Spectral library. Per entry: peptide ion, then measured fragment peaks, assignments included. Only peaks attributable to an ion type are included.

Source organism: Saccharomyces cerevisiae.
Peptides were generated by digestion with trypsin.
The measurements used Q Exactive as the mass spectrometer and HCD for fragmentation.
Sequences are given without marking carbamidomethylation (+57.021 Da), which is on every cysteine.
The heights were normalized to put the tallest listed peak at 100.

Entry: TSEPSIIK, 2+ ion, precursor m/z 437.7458
86.0972 ... 100 imm L/I
557.3670 ... 87 y5
74.0610 ... 80 a1
147.1131 ... 73 y1
161.0923 ... 59 a2
129.1026 ... 47 y1-H2O
189.0874 ... 44 b2
171.0769 ... 34 b2-H2O
84.0816 ... 32 imm K-NH3
130.0867 ... 32 y1-NH3
102.0555 ... 29 imm E
70.0662 ... 24 imm P
84.0451 ... 23 imm E-H2O
686.4108 ... 22 y6
300.1198 ... 19 b3-H2O
668.3978 ... 18 y6-H2O
260.1971 ... 18 y2
773.4398 ... 18 y7
Estimated probability: 90%

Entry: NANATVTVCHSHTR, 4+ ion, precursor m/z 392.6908
499.2361 ... 100 y8 2+
399.1779 ... 74 y6 2+
175.1193 ... 61 y1
500.2559 ... 54 y4
797.3483 ... 48 y6
637.3180 ... 46 y5
110.0719 ... 45 imm H
448.7127 ... 40 y7 2+
186.0876 ... 38 b2
158.0926 ... 34 a2
548.7711 ... 29 y9 2+
319.1626 ... 27 y5 2+
276.1674 ... 25 y2
454.2058 ... 18 b5-H2O
413.2267 ... 17 y3
390.1737 ... 17 y6-H2O 2+
133.0433 ... 17 imm C(cam)
390.6683 ... 16 y6-NH3 2+
371.1696 ... 16 b4
Estimated probability: 99%

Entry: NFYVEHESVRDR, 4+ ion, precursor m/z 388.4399
376.1921 ... 100 y9 3+
514.2506 ... 95 y8 2+
136.0760 ... 90 imm Y
449.7287 ... 76 y7 2+
563.7842 ... 64 y9 2+
120.0812 ... 49 imm F
175.1192 ... 35 y1
430.5461 ... 32 y10 3+
381.1994 ... 32 y6 2+
300.1546 ... 32 y7 3+
234.1240 ... 25 a2
505.2439 ... 23 y8-H2O 2+
316.6781 ... 21 y5 2+
110.0718 ... 19 imm H
343.1690 ... 18 y8 3+
645.3152 ... 11 y10 2+
Estimated probability: 99%

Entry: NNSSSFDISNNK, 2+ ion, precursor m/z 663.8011
229.0935 ... 100 b2
462.2312 ... 74 y4
1011.4755 ... 62 y9
1098.5094 ... 61 y10
212.0670 ... 57 b2-NH3
924.4462 ... 50 y8
837.4099 ... 48 y7
690.3405 ... 41 y6
184.0721 ... 38 int(NS-H2O)
575.3154 ... 34 y5
129.1023 ... 21 y1-H2O
316.1254 ... 20 b3
201.0985 ... 19 a2
655.2912 ... 18 precursor-NH3 2+
298.1145 ... 18 b3-H2O
299.0984 ... 18 b3-NH3
375.1972 ... 15 y3
261.1567 ... 14 y2
147.1129 ... 11 y1
1080.4963 ... 9 y10-H2O
202.0824 ... 9 int(NS)
Estimated probability: 99%